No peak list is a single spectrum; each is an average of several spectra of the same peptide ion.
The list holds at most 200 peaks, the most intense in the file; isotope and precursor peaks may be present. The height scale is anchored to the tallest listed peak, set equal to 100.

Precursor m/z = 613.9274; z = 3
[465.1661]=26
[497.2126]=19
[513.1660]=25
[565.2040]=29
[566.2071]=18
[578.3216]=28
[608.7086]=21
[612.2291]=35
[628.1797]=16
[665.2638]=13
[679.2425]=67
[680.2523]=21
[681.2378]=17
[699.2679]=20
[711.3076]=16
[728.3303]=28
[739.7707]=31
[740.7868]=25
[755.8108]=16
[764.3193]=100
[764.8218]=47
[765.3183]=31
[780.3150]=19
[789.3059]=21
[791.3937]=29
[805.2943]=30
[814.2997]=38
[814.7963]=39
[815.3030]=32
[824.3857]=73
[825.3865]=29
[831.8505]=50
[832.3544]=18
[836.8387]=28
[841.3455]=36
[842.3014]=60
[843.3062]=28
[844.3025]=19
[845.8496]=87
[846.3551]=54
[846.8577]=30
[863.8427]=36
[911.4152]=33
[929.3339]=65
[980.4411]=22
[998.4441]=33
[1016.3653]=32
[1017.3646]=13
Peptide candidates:
#1 LVVHEMDSSYNHDYM: high
Monoisotopic mass: 1838.7604 Da | Share of listed intensity explained: 73% | Bonds covered: 9 of 14
Peaks accounted for: 565.2040 = y4, 679.2425 = y5, 842.3014 = y6, 929.3339 = y7, 465.1661 = y7++, 1016.3653 = y8, 814.2997 = y13++, 578.3216 = b5, 824.3857 = b7, 911.4152 = b8, 998.4441 = b9, 764.3193 = b13++, 845.8496 = b14++, 805.2943 = y13-H2O++, 980.4411 = b9-H2O, 755.8108 = b13-NH3++, 836.8387 = b14-H2O++, 497.2126 = VHEM internal, 513.1660 = HEMD internal, 566.2071 = y4 M+1, 680.2523 = y5 M+1, 764.8218 = b13++ M+1, 765.3183 = b13++ M+2, 814.7963 = y13++ M+1, 815.3030 = y13++ M+2, 825.3865 = b7 M+1, 843.3062 = y6 M+1, 844.3025 = y6 M+2, 846.3551 = b14++ M+1, 846.8577 = b14++ M+2, 1017.3646 = y8 M+1

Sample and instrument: The sample was obtained from Zea mays. Fragmentation | CID.